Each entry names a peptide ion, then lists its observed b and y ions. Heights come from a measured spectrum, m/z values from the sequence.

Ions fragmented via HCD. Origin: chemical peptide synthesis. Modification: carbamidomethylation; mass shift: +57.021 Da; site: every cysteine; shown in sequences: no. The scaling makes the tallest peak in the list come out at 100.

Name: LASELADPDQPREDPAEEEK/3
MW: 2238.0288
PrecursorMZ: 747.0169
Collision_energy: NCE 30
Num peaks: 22
147.113 7 y1
185.128 28 b2
272.160 10 b3
276.155 8 y2
401.203 15 b4
405.198 5 y3
514.287 2 b5
534.241 3 y4
600.281 5 y10 2+
664.310 15 y11 2+
702.330 34 y6
721.823 2 y12 2+
770.350 100 y13 2+
827.863 25 y14 2+
863.382 47 y15 2+
919.924 30 y16 2+
984.445 7 y17 2+
1027.961 28 y18 2+
1063.480 8 y19 2+
1199.554 4 y10
1327.612 2 y11
1539.692 2 y13

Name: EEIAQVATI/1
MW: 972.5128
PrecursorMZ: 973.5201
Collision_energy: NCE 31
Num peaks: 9
233.150 10 y2
259.092 100 b2
304.187 3 y3
372.177 80 b3
443.214 43 b4
531.314 3 y5
571.272 54 b5
670.341 39 b6
741.378 10 b7

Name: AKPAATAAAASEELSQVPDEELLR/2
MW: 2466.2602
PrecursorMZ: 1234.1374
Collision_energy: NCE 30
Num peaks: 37
175.119 11 y1
200.139 5 b2
288.203 5 y2
297.192 2 b3
368.229 4 b4
401.287 9 y3
439.266 6 b5
530.330 7 y4
540.314 7 b6
611.351 12 b7
659.372 21 y5
682.388 15 b8
753.425 17 b9
774.399 3 y6
824.462 18 b10
871.452 100 y7
911.495 5 b11
970.520 25 y8
1040.537 5 b12
1098.579 11 y9
1134.571 28 y22 2+
1169.580 6 b13
1185.611 31 y10
1198.619 4 y23 2+
1282.664 9 b14
1298.695 18 y11
1369.696 4 b15
1427.738 16 y12
1497.754 7 b16
1556.780 12 y13
1596.823 19 b17
1643.812 30 y14
1714.849 26 y15
1785.886 22 y16
1808.902 2 b19
1856.924 15 y17
1927.961 8 y18

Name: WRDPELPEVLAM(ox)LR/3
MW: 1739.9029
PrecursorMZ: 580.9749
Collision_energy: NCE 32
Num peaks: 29
175.119 6 y1
253.641 1 y4 2+
278.137 1 b4 2+
288.203 5 y2
310.183 4 y5 2+
342.659 6 b5 2+
343.188 4 b2
359.718 1 y6 2+
399.201 7 b6 2+
435.238 11 y3
447.727 12 b7 2+
458.215 15 b3
472.765 58 y8 2+
506.276 58 y4
512.248 7 b8 2+
529.307 2 y9 2+
555.267 3 b4
561.783 5 b9 2+
618.325 1 b10 2+
619.360 65 y5
684.310 100 b5
718.428 52 y6
777.919 1 y13 2+
797.394 98 b6
847.471 28 y7
944.523 26 y8
1023.489 32 b8
1057.607 1 y9
1122.558 9 b9